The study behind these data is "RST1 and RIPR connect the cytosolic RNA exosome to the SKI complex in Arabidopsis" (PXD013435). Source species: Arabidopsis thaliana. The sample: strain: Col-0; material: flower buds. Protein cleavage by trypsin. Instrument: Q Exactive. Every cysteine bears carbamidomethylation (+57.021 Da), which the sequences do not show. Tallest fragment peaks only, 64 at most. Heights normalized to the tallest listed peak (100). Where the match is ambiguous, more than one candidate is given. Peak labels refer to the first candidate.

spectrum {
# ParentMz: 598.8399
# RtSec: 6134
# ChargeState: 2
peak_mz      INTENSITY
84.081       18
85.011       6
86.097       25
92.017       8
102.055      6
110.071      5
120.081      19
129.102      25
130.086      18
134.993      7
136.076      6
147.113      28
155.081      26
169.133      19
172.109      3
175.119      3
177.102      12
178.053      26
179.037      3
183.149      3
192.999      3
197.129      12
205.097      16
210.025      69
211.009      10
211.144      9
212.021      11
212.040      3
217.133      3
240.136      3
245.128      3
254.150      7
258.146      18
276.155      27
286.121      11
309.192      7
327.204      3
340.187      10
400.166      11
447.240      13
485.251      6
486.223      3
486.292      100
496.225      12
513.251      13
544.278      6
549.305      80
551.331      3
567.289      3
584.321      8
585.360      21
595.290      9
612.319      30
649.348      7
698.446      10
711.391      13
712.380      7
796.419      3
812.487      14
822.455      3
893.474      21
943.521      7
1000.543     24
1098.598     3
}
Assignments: {"147.11": "y1+", "276.16": "y2+", "486.29": "y4+", "585.36": "y5+", "698.45": "y6+", "812.49": "y7+", "943.52": "y8+", "1000.54": "y9+", "549.31": "y10++", "197.13": "b2+", "254.15": "b3+", "612.32": "b6+", "711.39": "b7+", "129.10": "y1-H2O+", "130.09": "y1-NH3+", "258.15": "y2-H2O+", "595.29": "b6-NH3+", "169.13": "a2+", "584.32": "a6+", "155.08": "int(PG)", "183.15": "int(PI-CO)", "211.14": "int(PI)", "286.12": "int(PGM)", "327.20": "int(NLV)", "340.19": "int(PIE)", "400.17": "int(PGMN)", "513.25": "int(PGMNL)", "84.08": "imm(K-NH3)", "86.10": "imm(L/I)", "102.06": "imm(E)"}
Assignment: VPGMNLVPIEK 0.99
Mods: none | Theoretical neutral mass: 1195.6635 Da | Error: +1.5 ppm | Share of listed intensity explained: 66% | Backbone bonds with an ion: 9 of 10 | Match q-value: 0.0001 | Taxon: Arabidopsis thaliana | Neutral mass: 1195.665 Da | Order not shown by the fragments: P8-I9